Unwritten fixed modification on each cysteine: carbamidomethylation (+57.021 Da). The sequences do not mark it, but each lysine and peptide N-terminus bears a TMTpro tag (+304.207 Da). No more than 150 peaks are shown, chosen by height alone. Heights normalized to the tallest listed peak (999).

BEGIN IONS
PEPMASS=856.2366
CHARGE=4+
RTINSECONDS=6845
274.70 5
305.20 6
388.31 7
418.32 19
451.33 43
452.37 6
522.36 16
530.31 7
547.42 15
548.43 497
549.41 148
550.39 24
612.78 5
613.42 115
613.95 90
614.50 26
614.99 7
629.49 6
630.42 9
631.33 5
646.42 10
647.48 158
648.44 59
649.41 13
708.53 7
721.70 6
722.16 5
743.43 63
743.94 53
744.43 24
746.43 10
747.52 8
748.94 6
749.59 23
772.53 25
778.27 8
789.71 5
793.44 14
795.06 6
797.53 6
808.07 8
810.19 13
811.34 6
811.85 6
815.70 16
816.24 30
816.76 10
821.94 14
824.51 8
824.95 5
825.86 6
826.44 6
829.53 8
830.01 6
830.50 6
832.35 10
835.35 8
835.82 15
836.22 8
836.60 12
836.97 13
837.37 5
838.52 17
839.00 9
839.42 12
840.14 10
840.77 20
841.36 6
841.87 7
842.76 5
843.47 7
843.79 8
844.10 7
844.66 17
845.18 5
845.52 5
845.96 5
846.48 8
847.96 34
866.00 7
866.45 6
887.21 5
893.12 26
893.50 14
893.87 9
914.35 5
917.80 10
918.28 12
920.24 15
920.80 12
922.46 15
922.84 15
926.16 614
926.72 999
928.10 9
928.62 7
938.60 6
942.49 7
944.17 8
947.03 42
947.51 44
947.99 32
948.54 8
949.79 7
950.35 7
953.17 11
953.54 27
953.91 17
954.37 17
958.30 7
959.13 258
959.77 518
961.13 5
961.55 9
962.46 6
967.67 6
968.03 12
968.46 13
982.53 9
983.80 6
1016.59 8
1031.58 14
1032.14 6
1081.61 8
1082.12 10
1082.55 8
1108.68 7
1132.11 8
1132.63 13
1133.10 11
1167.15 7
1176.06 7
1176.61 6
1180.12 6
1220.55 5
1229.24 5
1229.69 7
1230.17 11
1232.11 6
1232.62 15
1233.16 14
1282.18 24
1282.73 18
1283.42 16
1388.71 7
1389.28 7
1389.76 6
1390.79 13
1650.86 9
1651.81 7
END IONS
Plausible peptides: {"LPDYKPYPM[Oxidation]YPATTSLVNVVPK": "99%"}
Molecular formula: C142[13C]21H256N28[15N]6O42S
Calculated monoisotopic mass: 3420.9189 Da
Matched intensity: 33%
Bond coverage: 7 of 21
Protein match: Cyclin-dependent kinase 5 (CDK5, Q00535)
Position in protein: 233-254
Annotation:
mz,ion
451.33,y1
452.37,y1 iso1
548.43,y2
549.41,y2 iso1
613.42,b5²⁺ or b3-NH3
647.48,y3
648.44,y3 iso1
743.43,b7²⁺
947.03,b10²⁺
959.77,y6
1282.18,b17²⁺

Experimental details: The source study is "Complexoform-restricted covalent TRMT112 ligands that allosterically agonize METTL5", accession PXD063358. The analysed material came from Homo sapiens. Recorded for this sample: strain: Ramos; material: cells; extract: streptavidin enrichment of probe-labelled proteins (protein-directed ABPP); method: TMT multiplex, MS3, Orbitrap; multiplexed conditions: DMSO or competitors FWG-1A, FWG-1B, FWG-2A, FWG-2B (50 µM, 3 h) followed by alkyne probes FWG-3A, FWG-3B, FWG-4A, FWG-4B (10 µM, 1 h); fraction: 01. Proteolysis: trypsin. Peptide fragmentation: CID. Fragment tolerance: 0.5 m/z.